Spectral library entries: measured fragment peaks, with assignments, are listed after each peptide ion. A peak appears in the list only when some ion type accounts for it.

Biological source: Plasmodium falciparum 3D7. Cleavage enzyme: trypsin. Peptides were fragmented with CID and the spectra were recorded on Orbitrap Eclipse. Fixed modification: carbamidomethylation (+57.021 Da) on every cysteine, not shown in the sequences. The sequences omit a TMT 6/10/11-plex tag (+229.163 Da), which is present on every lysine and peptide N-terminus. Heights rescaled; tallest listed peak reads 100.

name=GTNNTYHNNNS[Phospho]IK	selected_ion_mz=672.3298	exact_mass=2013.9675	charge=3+
#M/Z I(rel) annotation
1037.571 5 y7-H3PO4
1017.496 18 b7
998.488 10 y6
900.511 29 y6-H3PO4
880.437 100 b6
862.427 7 b6-H2O
852.442 9 a6
786.468 27 y5-H3PO4
771.871 36 b12-H3PO4 2+ iso1
771.370 21 b12-H3PO4 2+
717.374 27 b5
715.329 38 b11-H3PO4 2+ iso1
714.827 28 b11-H3PO4 2+
699.363 7 b5-H2O
680.818 36 b10 2+ iso1
680.316 28 b10 2+
656.359 5 y3
623.296 27 b9 2+
616.325 9 b4
614.785 8 b9-NH3 2+
568.277 10 y7 2+
566.274 48 b8 2+
559.765 5 y7-NH3 2+
558.382 49 y3-H3PO4
519.289 29 y7-H3PO4 2+
509.252 37 b7 2+
489.360 42 y2
376.276 54 y1
230.170 7 whole tag
How sure: 99%

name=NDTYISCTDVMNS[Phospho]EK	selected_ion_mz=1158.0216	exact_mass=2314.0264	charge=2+
#M/Z I(rel) annotation
1873.856 6 y14-H3PO4
1856.807 19 y13
1841.792 18 b14-H3PO4
1758.827 40 y13-H3PO4
1712.749 21 b13-H3PO4
1657.780 13 y12-H3PO4
1643.726 23 b12
1592.690 8 y11
1529.684 26 b11
1494.715 20 y11-H3PO4
1479.609 24 y10
1398.644 35 b10
1299.574 100 b9
1294.598 14 y9-H3PO4
1281.564 13 b9-H2O
1184.546 9 b8
1083.500 11 b7
1033.518 15 y7-H3PO4
1016.471 27 y6
923.468 15 b6
918.492 65 y6-H3PO4
917.401 8 y5
905.458 5 b6-H2O
836.436 60 b5
808.441 7 a5
723.352 34 b4
705.341 6 b4-H2O
695.356 8 a4
688.384 22 y4-H3PO4
574.340 15 y3-H3PO4
560.288 14 b3
505.319 15 y2
459.240 34 b2
376.276 11 y1
How sure: 99%

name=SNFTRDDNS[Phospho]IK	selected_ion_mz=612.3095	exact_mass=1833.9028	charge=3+
#M/Z I(rel) annotation
902.478 3 y6-H3PO4
787.452 6 y5-H3PO4
770.405 3 y4
710.872 3 y10-H3PO4 2+
681.337 16 b10-H3PO4 2+
679.362 4 b4
672.425 42 y4-H3PO4
624.795 28 b9-H3PO4 2+
590.284 9 b8 2+
558.382 12 y3-H3PO4
550.319 4 a3
533.262 100 b7 2+
524.257 3 b7-H2O 2+
489.360 19 y2
475.749 14 b6 2+
431.246 2 b2
418.235 4 b5 2+
376.276 21 y1
230.170 6 whole tag
How sure: 99%